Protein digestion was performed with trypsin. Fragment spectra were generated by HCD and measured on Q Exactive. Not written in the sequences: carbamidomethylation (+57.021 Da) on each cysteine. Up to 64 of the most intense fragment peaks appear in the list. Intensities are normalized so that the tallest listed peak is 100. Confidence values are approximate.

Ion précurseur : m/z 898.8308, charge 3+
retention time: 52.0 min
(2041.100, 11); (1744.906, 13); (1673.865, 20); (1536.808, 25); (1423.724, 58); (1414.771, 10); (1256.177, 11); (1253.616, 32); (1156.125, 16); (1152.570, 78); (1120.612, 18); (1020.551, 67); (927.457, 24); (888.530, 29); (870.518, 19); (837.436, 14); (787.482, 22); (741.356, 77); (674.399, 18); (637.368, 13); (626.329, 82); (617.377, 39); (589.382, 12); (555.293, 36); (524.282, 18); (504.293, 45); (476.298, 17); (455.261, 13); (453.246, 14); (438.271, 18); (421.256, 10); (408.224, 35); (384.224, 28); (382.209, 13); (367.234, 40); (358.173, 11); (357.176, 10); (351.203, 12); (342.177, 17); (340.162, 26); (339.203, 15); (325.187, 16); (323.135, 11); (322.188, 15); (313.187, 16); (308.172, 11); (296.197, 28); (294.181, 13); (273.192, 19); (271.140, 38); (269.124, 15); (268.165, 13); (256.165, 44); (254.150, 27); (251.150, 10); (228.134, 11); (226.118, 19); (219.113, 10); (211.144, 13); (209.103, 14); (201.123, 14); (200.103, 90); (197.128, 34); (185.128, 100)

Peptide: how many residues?
Residue count: 27.

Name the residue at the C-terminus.
K, that is, lysine.

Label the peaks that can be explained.
294.181,y2
351.203,y3
408.224,y4
555.293,y5
626.329,y6
741.356,y7
927.457,y9
1152.570,y11
1253.616,y12
1423.724,y14
1536.808,y15
1673.865,y16
837.436,y16++
1744.906,y17
1020.551,y20++
1120.612,y22++
1156.125,y23++
185.128,b2
256.165,b3
384.224,b4
455.261,b5
524.282,b6-H2O
637.368,b7-H2O
197.128,int PV
200.103,int AQ
201.123,int SI
209.103,int AH
211.144,int IP
219.113,int AF
226.118,int PQ
251.150,int HL
271.140,int AQA
296.197,int PVV
308.172,int VAH
313.187,int IAQ
322.188,int AHL
358.173,int AQAS
367.234,int PVVA
421.256,int VAHL
504.293,int PVVAH
617.377,int PVVAHL

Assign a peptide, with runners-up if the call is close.
  AIAQASIPVVAHLGLTPQSVN[Deamidated]AFGGFK: 0.99